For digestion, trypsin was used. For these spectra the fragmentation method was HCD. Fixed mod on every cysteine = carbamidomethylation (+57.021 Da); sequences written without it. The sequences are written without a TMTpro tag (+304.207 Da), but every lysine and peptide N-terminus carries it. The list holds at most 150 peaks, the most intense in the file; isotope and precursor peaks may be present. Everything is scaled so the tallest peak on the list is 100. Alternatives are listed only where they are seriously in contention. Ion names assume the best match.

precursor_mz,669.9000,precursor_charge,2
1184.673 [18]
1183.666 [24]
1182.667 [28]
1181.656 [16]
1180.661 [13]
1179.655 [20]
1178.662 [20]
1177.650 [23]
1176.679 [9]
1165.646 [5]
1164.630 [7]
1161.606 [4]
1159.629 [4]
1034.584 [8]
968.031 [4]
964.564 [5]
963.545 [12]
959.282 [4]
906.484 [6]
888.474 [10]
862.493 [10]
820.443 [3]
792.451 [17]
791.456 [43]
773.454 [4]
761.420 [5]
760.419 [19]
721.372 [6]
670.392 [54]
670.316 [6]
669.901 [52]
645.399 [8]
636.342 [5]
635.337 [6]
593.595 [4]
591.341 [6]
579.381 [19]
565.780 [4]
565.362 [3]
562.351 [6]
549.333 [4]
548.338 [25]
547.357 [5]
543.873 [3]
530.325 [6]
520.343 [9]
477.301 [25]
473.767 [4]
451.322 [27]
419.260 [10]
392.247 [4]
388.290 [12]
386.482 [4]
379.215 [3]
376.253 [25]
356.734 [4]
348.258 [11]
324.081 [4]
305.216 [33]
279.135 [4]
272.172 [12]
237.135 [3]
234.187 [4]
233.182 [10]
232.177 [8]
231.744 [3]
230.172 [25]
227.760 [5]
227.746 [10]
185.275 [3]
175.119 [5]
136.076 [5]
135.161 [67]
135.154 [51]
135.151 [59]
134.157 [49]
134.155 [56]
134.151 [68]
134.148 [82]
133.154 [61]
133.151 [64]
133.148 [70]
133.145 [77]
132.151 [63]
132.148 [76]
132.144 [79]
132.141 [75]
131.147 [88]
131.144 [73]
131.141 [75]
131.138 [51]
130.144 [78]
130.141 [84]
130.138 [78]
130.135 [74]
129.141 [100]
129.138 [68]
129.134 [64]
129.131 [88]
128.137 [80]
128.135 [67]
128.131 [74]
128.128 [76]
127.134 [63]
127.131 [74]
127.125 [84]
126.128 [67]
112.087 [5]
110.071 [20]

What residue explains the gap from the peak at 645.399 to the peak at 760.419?
Spacing 115.020 -> aspartate (D), residue mass 115.027.

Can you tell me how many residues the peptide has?
Residues: 7.

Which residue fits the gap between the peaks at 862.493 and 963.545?
Gap: 101.052 | Match: threonine (T) | Residue mass: 101.048

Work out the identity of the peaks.
y1 (451.322); y2 (579.381); y4 (791.456); y5 (862.493); y6 (963.545); b1 (376.253); b2 (477.301); b3 (548.338); b4 (645.399); b5 (760.419); b6 (888.474); y2-NH3 (562.351); y4-H2O (773.454); y6-NH3^2 (473.767); b3-H2O (530.325); a1 (348.258); a3 (520.343); precursor^2 (669.901); intact tag (305.216); reporter ion (126.128); reporter ion (127.125); reporter ion (127.131); reporter ion (127.134); reporter ion (128.128); reporter ion (128.131); reporter ion (128.135); reporter ion (128.137); reporter ion (129.131); reporter ion (129.134); reporter ion (129.138); reporter ion (129.141); reporter ion (130.135); reporter ion (130.138); reporter ion (130.141); reporter ion (130.144); reporter ion (131.138); reporter ion (131.141); reporter ion (131.144); reporter ion (131.147); reporter ion (132.141); reporter ion (132.144); reporter ion (132.148); reporter ion (132.151); reporter ion (133.145); reporter ion (133.148); reporter ion (133.151); reporter ion (133.154); reporter ion (134.148); reporter ion (134.151); reporter ion (134.155); reporter ion (134.157); reporter ion (135.151); reporter ion (135.154); reporter ion (135.161); b5 13C (761.420)

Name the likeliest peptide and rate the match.
ATAPDQK
Reliability: secure, 99%